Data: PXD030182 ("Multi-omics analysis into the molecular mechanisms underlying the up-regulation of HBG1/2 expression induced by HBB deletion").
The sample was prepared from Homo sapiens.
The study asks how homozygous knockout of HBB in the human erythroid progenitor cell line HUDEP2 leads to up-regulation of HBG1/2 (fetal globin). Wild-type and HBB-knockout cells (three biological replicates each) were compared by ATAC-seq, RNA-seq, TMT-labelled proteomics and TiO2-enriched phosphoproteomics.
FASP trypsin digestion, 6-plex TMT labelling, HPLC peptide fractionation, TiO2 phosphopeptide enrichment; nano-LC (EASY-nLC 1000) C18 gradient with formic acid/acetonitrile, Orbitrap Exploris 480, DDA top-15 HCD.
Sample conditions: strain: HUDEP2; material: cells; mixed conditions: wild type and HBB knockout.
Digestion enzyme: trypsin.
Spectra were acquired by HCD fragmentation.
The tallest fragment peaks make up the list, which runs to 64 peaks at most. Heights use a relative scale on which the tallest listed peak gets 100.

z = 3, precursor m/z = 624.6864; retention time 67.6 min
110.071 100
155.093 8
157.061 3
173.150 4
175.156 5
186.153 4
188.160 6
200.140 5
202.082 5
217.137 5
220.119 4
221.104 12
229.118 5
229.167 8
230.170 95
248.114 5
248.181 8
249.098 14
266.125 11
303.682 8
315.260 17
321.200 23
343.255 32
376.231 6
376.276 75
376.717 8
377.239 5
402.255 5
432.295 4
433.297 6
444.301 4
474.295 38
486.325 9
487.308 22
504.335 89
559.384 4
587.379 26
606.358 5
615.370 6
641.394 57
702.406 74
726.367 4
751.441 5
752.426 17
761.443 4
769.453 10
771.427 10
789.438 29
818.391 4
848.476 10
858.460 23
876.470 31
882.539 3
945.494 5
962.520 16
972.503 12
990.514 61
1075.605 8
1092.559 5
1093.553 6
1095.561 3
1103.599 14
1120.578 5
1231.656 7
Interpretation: [+229.1629]-IMLDSSNLQHQK[+229.1629] 99%
Mass error: +1.8 ppm
Share of listed intensity explained: 85%
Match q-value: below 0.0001
Protein match: Exosome complex exonuclease RRP44 (DIS3, Q9Y2L1)
Protein positions: 911-922
Neutral mass: 1871.037 Da
Assignments:
110.071 100 Imm-H
155.093 8 unassigned
157.061 3 unassigned
173.150 4 unassigned
175.156 5 unassigned
186.153 4 unassigned
188.160 6 unassigned
200.140 5 unassigned
202.082 5 internal SN
217.137 5 unassigned
220.119 4 unassigned
221.104 12 unassigned
229.118 5 internal LD
229.167 8 unassigned
230.170 95 tag ion
248.114 5 unassigned
248.181 8 unassigned
249.098 14 unassigned
266.125 11 internal QH
303.682 8 unassigned
315.260 17 a1
321.200 23 y3(2+)
343.255 32 b1
376.231 6 unassigned
376.276 75 y1
376.717 8 y4-17(2+)
377.239 5 unassigned
402.255 5 unassigned
432.295 4 unassigned
433.297 6 unassigned
444.301 4 unassigned
474.295 38 b2
486.325 9 y2-18
487.308 22 y2-17
504.335 89 y2
559.384 4 a3
587.379 26 b3
606.358 5 unassigned
615.370 6 unassigned
641.394 57 y3
702.406 74 b4
726.367 4 unassigned
751.441 5 y4-18
752.426 17 y4-17
761.443 4 a5
769.453 10 y4
771.427 10 b5-18
789.438 29 b5
818.391 4 unassigned
848.476 10 a6
858.460 23 b6-18
876.470 31 b6
882.539 3 y5
945.494 5 unassigned
962.520 16 a7
972.503 12 b7-18
990.514 61 b7
1075.605 8 a8
1092.559 5 unassigned
1093.553 6 unassigned
1095.561 3 unassigned
1103.599 14 b8
1120.578 5 unassigned
1231.656 7 b9